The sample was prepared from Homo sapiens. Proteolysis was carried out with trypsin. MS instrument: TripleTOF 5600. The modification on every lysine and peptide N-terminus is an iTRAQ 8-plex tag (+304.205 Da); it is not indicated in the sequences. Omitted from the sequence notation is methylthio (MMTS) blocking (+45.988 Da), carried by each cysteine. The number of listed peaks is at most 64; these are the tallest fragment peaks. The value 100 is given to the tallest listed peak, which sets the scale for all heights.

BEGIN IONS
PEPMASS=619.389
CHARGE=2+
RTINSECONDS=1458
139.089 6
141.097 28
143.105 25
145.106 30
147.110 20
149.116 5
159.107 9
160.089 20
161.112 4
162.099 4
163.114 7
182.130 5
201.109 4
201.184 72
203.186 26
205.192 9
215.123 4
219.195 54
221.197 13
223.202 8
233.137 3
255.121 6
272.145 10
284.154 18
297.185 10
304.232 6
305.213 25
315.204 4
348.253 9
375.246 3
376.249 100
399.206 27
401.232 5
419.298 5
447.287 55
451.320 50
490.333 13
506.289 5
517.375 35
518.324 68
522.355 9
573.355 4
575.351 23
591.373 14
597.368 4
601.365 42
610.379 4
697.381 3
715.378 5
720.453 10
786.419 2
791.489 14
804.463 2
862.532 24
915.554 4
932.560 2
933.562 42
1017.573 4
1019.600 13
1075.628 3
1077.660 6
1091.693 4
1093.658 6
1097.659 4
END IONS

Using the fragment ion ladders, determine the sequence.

For precursor m/z 619.389 and charge 2+: neutral mass 1236.763 Da.

Reading the y ions from the C-terminus, with water plus a proton (19.018) as the start:
y1 451.320: +432.302 = K(+304.21)
y2 522.355: +71.035 = A
y4 720.453: +198.098 = possibly P + T (order not shown)
y5 791.489: +71.036 = A
y6 862.532: +71.043 = A
From the last y ion up to MH+: 375.24 = A with the terminal +304.21

In the b series, reading runs from the N-terminus and begins at a proton (1.007):
b1 376.249: +375.242 = A with the terminal +304.21
b2 447.287: +71.038 = A
b3 518.324: +71.037 = A

Combined: AAA[198.098]AK. These steps give only the mass of each gap.

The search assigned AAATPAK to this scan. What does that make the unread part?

TP accounts for the 198.098 gap (calc. 198.100).
Calculated mass 1236.765 Da; observed 1236.763 Da.

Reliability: high
Matched peaks: 305.21 is tag ion, 348.25 is a1, 376.25 is b1, 419.30 is a2, 447.29 is b2, 451.32 is y1, 490.33 is a3, 518.32 is b3, 522.36 is y2, 601.37 is b4-H2O, 610.38 is precursor-H2O²⁺, 720.45 is y4, 791.49 is y5, 862.53 is y6